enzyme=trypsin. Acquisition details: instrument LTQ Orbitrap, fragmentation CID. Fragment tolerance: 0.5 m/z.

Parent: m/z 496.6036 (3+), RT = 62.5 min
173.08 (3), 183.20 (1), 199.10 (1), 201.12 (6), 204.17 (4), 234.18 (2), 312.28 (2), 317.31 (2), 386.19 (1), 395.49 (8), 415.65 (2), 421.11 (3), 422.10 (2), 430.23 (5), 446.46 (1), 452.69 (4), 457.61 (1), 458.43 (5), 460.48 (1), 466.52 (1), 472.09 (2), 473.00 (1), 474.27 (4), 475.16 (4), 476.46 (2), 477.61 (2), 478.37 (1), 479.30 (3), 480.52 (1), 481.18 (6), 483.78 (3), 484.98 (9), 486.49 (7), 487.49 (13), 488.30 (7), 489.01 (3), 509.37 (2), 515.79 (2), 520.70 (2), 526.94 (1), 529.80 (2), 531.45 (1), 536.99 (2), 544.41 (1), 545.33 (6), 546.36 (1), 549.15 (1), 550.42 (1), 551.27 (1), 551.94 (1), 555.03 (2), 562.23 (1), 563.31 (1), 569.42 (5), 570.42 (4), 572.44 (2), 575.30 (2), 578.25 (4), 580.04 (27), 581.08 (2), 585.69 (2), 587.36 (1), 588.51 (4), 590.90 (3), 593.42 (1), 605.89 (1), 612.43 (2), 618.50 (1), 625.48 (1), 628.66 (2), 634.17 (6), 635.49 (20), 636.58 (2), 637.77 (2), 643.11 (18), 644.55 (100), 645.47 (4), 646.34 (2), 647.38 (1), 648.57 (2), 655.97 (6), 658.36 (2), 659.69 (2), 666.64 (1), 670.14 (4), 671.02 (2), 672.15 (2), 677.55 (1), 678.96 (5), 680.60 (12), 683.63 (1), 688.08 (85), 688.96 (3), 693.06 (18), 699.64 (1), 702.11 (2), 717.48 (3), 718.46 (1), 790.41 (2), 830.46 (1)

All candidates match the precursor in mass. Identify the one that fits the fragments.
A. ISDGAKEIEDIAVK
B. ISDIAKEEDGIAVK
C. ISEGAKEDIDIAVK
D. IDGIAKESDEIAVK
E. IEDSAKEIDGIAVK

C, i.e. ISEGAKEDIDIAVK. Matched b and y ions per candidate: 11 for A, 9 for B, 16 for C, 7 for D and 9 for E.

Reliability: firm, 99%
Ions assigned: 201.12 -> b2 | 529.80 -> b10++ | 545.33 -> y5 | 546.36 -> y5 isotope | 580.04 -> y11++ | 635.49 -> y12-H2O++ | 644.55 -> y12++ | 658.36 -> y6 | 688.08 -> y13++